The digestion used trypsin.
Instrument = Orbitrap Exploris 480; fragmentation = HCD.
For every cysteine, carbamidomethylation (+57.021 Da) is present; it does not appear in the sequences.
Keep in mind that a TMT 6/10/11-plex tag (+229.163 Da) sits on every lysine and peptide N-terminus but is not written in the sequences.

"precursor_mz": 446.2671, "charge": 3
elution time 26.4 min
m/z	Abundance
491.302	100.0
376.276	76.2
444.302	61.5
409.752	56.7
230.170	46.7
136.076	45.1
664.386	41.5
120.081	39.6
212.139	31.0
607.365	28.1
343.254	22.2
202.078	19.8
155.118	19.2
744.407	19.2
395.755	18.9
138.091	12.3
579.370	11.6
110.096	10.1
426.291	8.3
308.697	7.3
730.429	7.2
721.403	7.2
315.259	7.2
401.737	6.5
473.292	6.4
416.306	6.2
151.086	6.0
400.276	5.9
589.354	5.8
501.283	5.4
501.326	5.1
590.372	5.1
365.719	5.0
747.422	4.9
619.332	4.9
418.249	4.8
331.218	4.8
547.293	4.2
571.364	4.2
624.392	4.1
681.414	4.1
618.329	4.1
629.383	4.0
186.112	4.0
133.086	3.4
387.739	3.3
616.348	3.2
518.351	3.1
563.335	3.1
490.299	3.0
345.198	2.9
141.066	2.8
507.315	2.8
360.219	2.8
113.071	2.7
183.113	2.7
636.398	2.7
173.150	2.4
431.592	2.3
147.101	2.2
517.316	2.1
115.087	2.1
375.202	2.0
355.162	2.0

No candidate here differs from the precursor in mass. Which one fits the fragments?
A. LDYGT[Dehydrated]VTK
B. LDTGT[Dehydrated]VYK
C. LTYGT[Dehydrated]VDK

Answer C: LTYGT[Dehydrated]VDK. The b and y ion matches total 2 for A, 3 for B and 10 for C.

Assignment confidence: fairly confident
Fragment assignments: 491.302 y2; 376.276 y1; 444.302 b2; 230.170 cleaved tag; 136.076 immonium Y; 664.386 b4; 607.365 b3; 343.254 b1; 155.118 T[Dehydrated]V-CO internal; 579.370 a3; 426.291 b2-H2O; 730.429 y5; 315.259 a1; 473.292 y2-H2O; 416.306 a2; 589.354 b3-H2O; 590.372 y3; 365.719 y5 2+; 747.422 b5; 141.066 GT[Dehydrated] internal; 113.071 GT[Dehydrated]-CO internal; 183.113 T[Dehydrated]V internal; 355.162 GT[Dehydrated]VD internal